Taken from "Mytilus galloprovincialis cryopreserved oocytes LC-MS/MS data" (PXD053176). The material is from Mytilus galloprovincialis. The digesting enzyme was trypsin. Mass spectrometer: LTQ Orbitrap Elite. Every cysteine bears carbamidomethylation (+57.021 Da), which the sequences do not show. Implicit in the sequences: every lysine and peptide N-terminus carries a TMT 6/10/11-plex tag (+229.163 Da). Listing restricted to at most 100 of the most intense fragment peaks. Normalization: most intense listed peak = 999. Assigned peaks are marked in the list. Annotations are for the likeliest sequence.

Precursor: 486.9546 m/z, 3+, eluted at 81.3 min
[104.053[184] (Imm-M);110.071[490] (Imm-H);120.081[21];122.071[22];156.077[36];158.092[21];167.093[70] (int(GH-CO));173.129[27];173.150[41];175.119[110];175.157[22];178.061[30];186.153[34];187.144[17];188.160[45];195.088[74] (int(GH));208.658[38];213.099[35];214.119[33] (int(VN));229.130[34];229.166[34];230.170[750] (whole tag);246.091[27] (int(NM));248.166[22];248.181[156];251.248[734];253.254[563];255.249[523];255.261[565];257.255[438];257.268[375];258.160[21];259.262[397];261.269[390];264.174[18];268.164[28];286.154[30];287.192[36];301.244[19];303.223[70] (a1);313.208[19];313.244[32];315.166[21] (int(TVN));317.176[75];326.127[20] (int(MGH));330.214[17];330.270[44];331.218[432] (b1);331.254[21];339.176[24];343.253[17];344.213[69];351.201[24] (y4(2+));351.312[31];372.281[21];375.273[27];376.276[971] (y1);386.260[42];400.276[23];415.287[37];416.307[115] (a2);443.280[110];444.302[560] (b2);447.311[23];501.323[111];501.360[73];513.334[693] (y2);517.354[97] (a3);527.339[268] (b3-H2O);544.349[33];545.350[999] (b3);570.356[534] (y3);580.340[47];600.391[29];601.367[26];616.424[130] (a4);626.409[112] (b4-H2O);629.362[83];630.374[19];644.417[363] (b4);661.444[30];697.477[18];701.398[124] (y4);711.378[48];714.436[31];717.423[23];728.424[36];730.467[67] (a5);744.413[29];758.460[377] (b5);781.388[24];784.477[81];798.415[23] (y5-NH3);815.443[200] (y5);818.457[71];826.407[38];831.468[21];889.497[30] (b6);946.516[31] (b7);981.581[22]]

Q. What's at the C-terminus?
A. Lysine, written K.

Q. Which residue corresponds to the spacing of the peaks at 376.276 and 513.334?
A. For a gap of 137.058, the match is histidine (H), with residue mass 137.059.

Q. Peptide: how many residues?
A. 9 amino acid residues.

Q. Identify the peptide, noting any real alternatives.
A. {"TITVNMGHK": "highly likely"}

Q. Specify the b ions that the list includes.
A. b1, b2, b3, b4, b5, b6 and b7.